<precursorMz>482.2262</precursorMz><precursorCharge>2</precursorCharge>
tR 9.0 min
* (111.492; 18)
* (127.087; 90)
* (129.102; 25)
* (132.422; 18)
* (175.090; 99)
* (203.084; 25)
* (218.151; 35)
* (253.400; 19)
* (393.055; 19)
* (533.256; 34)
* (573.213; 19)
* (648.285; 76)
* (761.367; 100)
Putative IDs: {"AMIDDAEAK": "almost certain, 99%"}
Mods: none
Chemical formula: C39H66N10O16S
Error: -0.1 ppm
Intensity explained: 68%
Bonds covered: 4 of 8
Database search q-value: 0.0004
Source protein: Cysteine synthase (cysK, A0A4P9CC48)
Residues: 53-61
Fragment ions:
- y1-18, 129.102
- a2, 175.090
- b2, 203.084
- y2, 218.151
- y5, 533.256
- y6, 648.285
- y7, 761.367

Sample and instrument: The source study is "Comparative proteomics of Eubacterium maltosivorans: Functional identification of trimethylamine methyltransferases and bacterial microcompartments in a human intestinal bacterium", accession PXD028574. The biological source of the sample is Eubacterium maltosivorans. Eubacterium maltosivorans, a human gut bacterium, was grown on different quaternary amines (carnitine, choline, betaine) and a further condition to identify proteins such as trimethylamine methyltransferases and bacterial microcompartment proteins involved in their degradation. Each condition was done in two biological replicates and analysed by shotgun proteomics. Recorded for this sample: material: cells; medium: basal medium with 2.5 g/L peptone and 2.5 g/L yeast extract; treatment: betaine; dose: 20 mM; time: late exponential phase. The digesting enzyme was trypsin. How were the spectra acquired? On Orbitrap Exploris 480, using HCD.